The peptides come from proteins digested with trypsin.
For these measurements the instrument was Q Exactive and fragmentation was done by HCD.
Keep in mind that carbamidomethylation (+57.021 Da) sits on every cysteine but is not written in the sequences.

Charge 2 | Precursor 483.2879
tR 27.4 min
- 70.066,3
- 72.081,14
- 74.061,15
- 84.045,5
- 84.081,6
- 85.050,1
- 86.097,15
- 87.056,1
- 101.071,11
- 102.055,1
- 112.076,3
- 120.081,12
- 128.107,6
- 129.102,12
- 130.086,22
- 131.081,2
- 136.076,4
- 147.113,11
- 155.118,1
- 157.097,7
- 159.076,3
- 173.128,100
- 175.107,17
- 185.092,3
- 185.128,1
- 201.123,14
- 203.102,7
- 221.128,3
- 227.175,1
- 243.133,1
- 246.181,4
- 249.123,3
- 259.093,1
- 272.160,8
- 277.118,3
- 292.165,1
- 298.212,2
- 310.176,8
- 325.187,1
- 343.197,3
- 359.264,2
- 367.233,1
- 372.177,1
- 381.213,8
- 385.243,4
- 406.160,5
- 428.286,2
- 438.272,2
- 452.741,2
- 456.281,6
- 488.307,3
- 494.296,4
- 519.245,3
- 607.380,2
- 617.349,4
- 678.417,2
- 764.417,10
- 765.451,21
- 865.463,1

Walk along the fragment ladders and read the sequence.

Charge 2+ and m/z 483.2879 put the neutral mass of the precursor at 964.561 Da.

y ions in order from the C-terminus, measured from water plus a proton (19.018):
y1 147.113: +128.095 = K
y2 310.176: +163.063 = Y
y3 381.213: +71.037 = A
y4 494.296: +113.083 = L/I
y5 607.380: +113.084 = L/I
y6 678.417: +71.037 = A
y7 765.451: +87.034 = S
Interval from the last y ion to the full peptide (MH+): 200.12 = a gap that could be L/I + S, or T + V

Together the steps give [gap 200.12]SALLAYK, with each open stretch written as its mass. Read L as L or I.

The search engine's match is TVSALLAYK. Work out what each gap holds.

200.12 Da is TV, whose residues add up to 200.116.
Total: 964.559 Da calculated, 964.561 Da from the precursor.

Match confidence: very strong, 99%
Annotated peaks: y1 = 147.11; y2 = 310.18; y3 = 381.21; y4 = 494.30; y5 = 607.38; y6 = 678.42; y7 = 765.45; b2 = 201.12; y1-H2O = 129.10; y1-NH3 = 130.09; y2-H2O = 292.17; a1 = 74.06; a2 = 173.13; internal SA-CO = 131.08; internal SA = 159.08; internal AL = 185.13; internal LL = 227.18; internal SAL = 272.16; internal ALL = 298.21; internal SALL = 385.24; imm V = 72.08; imm K-NH3 = 84.08; imm L/I = 86.10; imm Y = 136.08
Another precursor seems to contribute: TTFEELVK, 2+, precursor 483.76. Ions: b2 = 203.10; y2 = 246.18; y3 = 359.26; y4 = 488.31; y5 = 617.35; y6 = 764.42; y7 = 865.46